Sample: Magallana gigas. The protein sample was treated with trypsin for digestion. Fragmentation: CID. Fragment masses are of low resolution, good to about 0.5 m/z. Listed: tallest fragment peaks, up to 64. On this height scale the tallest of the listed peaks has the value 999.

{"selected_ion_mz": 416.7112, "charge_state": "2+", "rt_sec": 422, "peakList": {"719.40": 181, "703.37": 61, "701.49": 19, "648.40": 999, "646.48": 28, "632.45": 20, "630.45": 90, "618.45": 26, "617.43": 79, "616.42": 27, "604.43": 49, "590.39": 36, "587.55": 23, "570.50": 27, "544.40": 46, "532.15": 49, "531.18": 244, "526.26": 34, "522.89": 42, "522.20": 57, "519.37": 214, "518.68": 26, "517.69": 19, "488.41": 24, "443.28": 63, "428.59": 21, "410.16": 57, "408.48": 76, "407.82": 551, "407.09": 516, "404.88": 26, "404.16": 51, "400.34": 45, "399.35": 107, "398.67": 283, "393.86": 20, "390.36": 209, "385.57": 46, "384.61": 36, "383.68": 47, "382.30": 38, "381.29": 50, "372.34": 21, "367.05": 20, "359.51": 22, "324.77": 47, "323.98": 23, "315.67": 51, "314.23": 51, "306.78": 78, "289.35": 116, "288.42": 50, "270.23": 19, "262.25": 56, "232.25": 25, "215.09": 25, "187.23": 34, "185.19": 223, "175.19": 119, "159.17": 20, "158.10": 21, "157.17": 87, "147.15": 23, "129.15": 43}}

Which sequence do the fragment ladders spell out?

The neutral mass calculated from the precursor m/z 416.7112 and charge 2+ is 831.408 Da.

Stepping through the y ions from the C-terminus, beginning from water plus a proton (19.018):
y1 175.19: +156.17 = R
y2 232.25: +57.06 = G
y3 289.35: +57.10 = G
y4 390.36: +101.01 = T
y5 519.37: +129.01 = E
y6 648.40: +129.03 = E
y7 719.40: +71.00 = A
The gap from the last y ion to the whole peptide (MH+) is 113.02, which corresponds to L/I

b ladder as read from the N-terminus, with a proton (1.007) as the base:
b2 185.19: +184.18 = a gap, perhaps A + L/I, or P + S
b3 314.23: +129.04 = E
b4 443.28: +129.05 = E
b5 544.40: +101.12 = T
Last b -> MH+ - H2O (whole peptide): 270.00 = a gap, perhaps N + R

The sequence assigned to this spectrum is IAEETGGR, and its computed mass is 831.409 Da. The masses do not tell L from I, so that choice is not read from the ladders.

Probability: 0.99
Ions assigned: 157.17 a2 or y1-H2O, 175.19 y1, 185.19 b2, 232.25 y2, 289.35 y3, 314.23 b3, 372.34 y4-H2O, 390.36 y4, 407.82 prec-H2O^2, 443.28 b4, 519.37 y5, 526.26 b5-H2O, 544.40 b5, 630.45 a7 or y6-H2O, 648.40 y6, 719.40 y7